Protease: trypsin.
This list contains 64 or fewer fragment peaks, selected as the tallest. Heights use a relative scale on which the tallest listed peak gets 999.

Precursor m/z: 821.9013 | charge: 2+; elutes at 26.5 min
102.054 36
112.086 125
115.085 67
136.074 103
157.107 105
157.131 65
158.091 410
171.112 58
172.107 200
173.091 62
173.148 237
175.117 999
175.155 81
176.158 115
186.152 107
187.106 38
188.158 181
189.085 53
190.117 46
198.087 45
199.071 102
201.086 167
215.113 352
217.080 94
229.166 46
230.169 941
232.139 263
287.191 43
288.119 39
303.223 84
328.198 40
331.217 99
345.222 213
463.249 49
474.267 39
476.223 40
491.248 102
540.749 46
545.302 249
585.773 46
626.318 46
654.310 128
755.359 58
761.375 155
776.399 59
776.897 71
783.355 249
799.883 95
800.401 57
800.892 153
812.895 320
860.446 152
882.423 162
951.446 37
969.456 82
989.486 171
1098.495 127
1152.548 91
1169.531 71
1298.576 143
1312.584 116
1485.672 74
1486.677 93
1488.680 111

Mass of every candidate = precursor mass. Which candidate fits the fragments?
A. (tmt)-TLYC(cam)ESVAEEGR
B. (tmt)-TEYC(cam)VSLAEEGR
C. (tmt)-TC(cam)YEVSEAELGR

C - (tmt)-TC(cam)YEVSEAELGR.

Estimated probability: 99%
Peak assignments: E immonium = 102.054, R-NH3 immonium = 112.086, Y immonium = 136.074, y1-H2O+ = 157.107, y1-NH3+ = 158.091, int LG = 171.112, int EA-CO = 173.091, y1+ = 175.117, int VS = 187.106, int SE-CO = 189.085, int SE-H2O = 199.071, int EA = 201.086, y2-NH3+ = 215.113, int SE = 217.080, tag ion = 230.169, y2+ = 232.139, int SEA = 288.119, a1+ = 303.223, y3-NH3+ = 328.198, b1+ = 331.217, y3+ = 345.222, a2+ = 463.249, y4+ = 474.267, b2+ = 491.248, y5+ = 545.302, a3+ = 626.318, b3+ = 654.310, a4+ = 755.359, y7+ = 761.375, b4+ = 783.355, prec-H2O++ = 812.895, y8+ = 860.446, b5+ = 882.423, b6-H2O+ = 951.446, b6+ = 969.456, y9+ = 989.486, b7+ = 1098.495, y10+ = 1152.548, b8+ = 1169.531, b9+ = 1298.576, y11+ = 1312.584